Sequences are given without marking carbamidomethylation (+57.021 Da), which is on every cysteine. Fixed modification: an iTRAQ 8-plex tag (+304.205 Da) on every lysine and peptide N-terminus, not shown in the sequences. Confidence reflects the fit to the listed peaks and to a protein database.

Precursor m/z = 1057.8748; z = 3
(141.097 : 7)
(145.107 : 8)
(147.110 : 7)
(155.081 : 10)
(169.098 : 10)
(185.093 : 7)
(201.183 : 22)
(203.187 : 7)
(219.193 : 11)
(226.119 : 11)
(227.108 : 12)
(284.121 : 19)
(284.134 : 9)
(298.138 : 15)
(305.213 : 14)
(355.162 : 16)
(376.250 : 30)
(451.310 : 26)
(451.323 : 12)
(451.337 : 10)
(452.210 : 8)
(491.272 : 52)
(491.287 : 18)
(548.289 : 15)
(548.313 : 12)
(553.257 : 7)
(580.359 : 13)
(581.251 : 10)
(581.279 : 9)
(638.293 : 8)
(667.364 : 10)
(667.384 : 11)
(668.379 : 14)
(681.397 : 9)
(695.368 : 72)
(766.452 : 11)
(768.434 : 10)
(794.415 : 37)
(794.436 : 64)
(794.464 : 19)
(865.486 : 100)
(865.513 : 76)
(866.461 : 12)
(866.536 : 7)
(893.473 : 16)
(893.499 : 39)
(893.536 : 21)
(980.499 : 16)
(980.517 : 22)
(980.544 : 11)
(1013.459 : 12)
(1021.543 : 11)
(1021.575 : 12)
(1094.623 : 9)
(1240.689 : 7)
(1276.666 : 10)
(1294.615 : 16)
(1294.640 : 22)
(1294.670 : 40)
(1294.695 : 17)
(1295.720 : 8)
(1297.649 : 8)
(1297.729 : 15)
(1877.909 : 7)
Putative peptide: ADGFVVQTGDPEGPAEGFIDPSTEK, high
Share of listed intensity explained: 53% | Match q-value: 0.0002 | Measured neutral mass: 3170.603 Da
Annotated peaks:
ion	m/z
y1	451.323
y2	580.359
y3	681.397
y4	768.434
y5	865.486
y6	980.517
y8	1240.689
y15	1877.909
b1	376.250
b2	491.272
b3	548.289
b4	695.368
b5	794.436
b6	893.499
b7	1021.575
b10	1294.670
b10-18	1276.666
internal GP	155.081
internal PA	169.098
internal PS	185.093
internal GPA	226.119
internal PEG	284.121
internal PAE	298.138
internal EGPA	355.162
internal PEGPA	452.210
internal PEGPAE	581.251
cleaved tag	305.213

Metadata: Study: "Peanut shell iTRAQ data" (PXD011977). Material from Arachis hypogaea was analysed. Sample conditions: run type: fraction series; material: shell; extract: high-pH reversed-phase peptide fraction; itraq channels: mixed treatment conditions. Proteins were cut into peptides with trypsin. For these measurements the instrument was TripleTOF 5600.